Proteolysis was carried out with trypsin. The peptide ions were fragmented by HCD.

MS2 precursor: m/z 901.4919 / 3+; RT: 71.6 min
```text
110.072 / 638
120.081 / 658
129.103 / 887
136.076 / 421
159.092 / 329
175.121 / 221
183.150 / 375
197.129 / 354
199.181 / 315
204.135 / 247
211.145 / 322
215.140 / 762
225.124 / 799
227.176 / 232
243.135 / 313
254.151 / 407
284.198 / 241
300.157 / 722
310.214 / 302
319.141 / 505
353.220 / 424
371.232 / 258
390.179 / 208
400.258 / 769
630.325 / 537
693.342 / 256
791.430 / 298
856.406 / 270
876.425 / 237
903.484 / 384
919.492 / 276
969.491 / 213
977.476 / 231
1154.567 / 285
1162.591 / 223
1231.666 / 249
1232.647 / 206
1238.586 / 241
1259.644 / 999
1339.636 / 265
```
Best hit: LLDQIKVEYEVLPGWQTDISSIR
Chance of being right: 90%
Modifications: none; Formula: C123H196N30O38; Theoretical neutral mass: 2701.4327 Da; Error: +7.8 ppm; Explained intensity: 28%; Backbone bonds with an ion: 7 of 22; Observed mass: 2701.454 Da; Stretches of unproven order: D3-E10, V11-L12, G14-W15, T17-I22
Peak identities:
ion	m/z
immonium Y	136.076
immonium W	159.092
y1	175.121
a2	199.181
b2	227.176
internal VLP	310.214
y11++	630.325
y7	791.430
y8	919.492
y10	1162.591
b10	1231.666
y11	1259.644